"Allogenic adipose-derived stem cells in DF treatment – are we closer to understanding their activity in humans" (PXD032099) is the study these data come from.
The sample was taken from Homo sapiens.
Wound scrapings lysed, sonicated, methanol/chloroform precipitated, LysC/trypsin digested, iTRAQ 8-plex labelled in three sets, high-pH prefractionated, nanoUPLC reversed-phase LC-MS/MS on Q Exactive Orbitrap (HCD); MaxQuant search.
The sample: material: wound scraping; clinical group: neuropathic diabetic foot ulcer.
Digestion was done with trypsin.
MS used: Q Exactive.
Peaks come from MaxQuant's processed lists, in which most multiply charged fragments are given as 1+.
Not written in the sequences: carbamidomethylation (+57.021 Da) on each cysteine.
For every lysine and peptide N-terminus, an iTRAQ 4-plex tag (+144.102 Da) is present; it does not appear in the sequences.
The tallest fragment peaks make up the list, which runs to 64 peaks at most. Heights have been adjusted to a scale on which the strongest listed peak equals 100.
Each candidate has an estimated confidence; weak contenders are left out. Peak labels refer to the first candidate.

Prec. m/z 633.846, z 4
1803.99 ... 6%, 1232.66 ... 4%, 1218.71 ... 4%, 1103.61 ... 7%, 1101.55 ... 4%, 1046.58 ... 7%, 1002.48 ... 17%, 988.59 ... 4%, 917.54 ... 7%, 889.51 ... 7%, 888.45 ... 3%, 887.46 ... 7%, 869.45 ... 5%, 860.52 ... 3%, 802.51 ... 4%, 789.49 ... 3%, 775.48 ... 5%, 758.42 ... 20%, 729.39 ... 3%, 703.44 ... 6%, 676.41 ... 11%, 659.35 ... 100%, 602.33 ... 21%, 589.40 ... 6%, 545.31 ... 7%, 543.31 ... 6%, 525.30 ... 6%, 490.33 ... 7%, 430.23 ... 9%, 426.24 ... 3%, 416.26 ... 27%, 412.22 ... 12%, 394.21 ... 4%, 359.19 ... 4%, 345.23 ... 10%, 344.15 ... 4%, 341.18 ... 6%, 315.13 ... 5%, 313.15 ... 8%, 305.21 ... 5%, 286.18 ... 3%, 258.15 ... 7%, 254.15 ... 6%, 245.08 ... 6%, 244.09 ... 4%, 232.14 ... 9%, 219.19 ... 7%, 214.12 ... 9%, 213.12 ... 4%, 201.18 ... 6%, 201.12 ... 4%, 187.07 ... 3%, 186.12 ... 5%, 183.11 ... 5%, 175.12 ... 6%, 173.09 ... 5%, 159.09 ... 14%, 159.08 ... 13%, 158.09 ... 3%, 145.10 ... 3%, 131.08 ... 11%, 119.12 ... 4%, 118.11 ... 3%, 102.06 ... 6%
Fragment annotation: {"175.12": "y1 +R", "186.12": "y3++ +PV", "286.18": "y5++ +LS", "602.33": "y19+++", "430.23": "b3 +MGP", "543.31": "b4 +L", "158.09": "y1-NH3", "412.22": "b3-H2O", "525.30": "b4-H2O"}
Leading candidate: MGPLQGDGGPALGGADVAPRLSPVR
Chance of being right: 0.90
Share of listed intensity explained: 13% | Backbone bonds with an ion: 6 of 24 | Protein: Transient receptor potential cation channel subfamily V member 6 (TRPV6, Q9H1D0) | Protein positions: 1-25 | Neutral mass: 2531.355 Da | Residues the ladder does not order: M1-P3, Q5-G6, D7-R20, L21-S22, P23-V24